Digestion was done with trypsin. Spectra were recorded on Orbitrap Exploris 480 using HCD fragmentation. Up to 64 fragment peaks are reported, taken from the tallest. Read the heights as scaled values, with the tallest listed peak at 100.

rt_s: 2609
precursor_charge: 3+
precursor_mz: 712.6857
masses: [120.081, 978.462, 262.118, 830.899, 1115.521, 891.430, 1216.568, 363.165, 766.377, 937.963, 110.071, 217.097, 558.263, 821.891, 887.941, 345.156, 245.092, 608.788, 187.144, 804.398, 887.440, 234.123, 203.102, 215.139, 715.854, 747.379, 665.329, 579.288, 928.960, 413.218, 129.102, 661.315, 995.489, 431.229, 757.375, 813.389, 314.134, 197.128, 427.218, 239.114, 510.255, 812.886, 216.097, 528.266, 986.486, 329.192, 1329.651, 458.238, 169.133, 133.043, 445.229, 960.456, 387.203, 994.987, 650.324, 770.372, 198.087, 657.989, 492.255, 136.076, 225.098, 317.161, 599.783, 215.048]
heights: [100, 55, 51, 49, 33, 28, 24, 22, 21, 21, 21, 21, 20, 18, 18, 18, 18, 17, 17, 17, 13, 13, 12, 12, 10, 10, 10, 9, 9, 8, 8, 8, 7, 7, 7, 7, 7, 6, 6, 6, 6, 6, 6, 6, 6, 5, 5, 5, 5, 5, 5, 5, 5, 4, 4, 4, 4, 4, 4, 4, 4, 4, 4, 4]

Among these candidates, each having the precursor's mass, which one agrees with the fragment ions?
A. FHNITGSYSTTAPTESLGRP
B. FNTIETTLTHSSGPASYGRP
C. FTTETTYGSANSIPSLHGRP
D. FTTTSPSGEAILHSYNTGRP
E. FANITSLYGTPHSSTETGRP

B
A count of matched b and y ions gives 4 for A, 22 for B, 2 for C, 2 for D and 2 for E.

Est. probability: 0.99
Annotation:
mz,ion
110.071,H immonium
120.081,F immonium
136.076,Y immonium
187.144,int. TI-CO
197.128,int. TI-H2O
198.087,int. NT-H2O
203.102,int. TT
215.139,int. TI
216.097,int. NT
225.098,int. HS
234.123,a2
239.114,int. TH
245.092,b2-NH3
262.118,b2
329.192,y3
345.156,b3-H2O
363.165,b3
445.229,int. TIET
458.238,b4-H2O
492.255,y4
558.263,y11^2
579.288,y5
599.783,y12-H2O^2
608.788,y12^2
650.324,y6
665.329,y13^2
715.854,y14^2
747.379,y7
757.375,y15-H2O^2
766.377,y15^2
770.372,b15-H2O^2
804.398,y8
821.891,y16-H2O^2
830.899,y16^2
887.440,y17^2
887.941,y17^2 13C
891.430,y9
928.960,y18-H2O^2
937.963,y18^2
960.456,y10-H2O
978.462,y10
994.987,y19^2
995.489,y19^2 13C
1115.521,y11
1216.568,y12
1329.651,y13